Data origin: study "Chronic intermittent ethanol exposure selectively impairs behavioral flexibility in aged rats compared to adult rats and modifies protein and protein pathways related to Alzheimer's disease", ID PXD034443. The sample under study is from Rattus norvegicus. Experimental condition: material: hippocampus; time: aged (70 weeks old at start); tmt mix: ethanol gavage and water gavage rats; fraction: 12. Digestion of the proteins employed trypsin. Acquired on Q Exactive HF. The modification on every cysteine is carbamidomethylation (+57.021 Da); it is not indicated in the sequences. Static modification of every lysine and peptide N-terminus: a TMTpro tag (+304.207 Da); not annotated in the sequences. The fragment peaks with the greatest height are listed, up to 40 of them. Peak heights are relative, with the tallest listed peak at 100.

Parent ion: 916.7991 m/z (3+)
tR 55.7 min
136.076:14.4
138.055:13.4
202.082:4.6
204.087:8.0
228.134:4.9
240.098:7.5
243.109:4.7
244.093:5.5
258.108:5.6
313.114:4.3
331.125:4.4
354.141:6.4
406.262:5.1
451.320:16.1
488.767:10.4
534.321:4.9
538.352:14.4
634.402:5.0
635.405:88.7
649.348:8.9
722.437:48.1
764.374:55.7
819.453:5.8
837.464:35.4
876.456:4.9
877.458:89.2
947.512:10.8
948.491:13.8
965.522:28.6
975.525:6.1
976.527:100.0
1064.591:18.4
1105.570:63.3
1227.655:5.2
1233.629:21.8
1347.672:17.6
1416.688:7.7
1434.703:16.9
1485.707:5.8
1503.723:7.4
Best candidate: TQDDLVEQNSSYVQDSPSK [99%]
PTMs: only the fixed ones; Elemental formula: C104[13C]14H188N26[15N]4O44; Matched intensity: 93%; Cleavages seen: 18 of 18; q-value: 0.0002; Measured neutral mass: 2747.375 Da; Order taken from the database: none
Explained peaks:
- 136.076: immonium Y
- 202.082: int. NS
- 228.134: int. VQ
- 240.098: int. EQ-H2O
- 243.109: int. QN
- 244.093: int. QD
- 258.108: int. EQ
- 313.114: int. QDS-H2O
- 331.125: int. QDS
- 406.262: b1+
- 451.320: y1+
- 534.321: b2+
- 538.352: y2+
- 635.405: y3+
- 649.348: b3+
- 722.437: y4+
- 764.374: b4+
- 819.453: y5-H2O+
- 837.464: y5+
- 877.458: b5+
- 947.512: y6-H2O+
- 948.491: y6-NH3+
- 965.522: y6+
- 976.527: b6+
- 1064.591: y7+
- 1105.570: b7+
- 1227.655: y8+
- 1233.629: b8+
- 1347.672: b9+
- 1416.688: b10-H2O+
- 1434.703: b10+
- 1503.723: b11-H2O+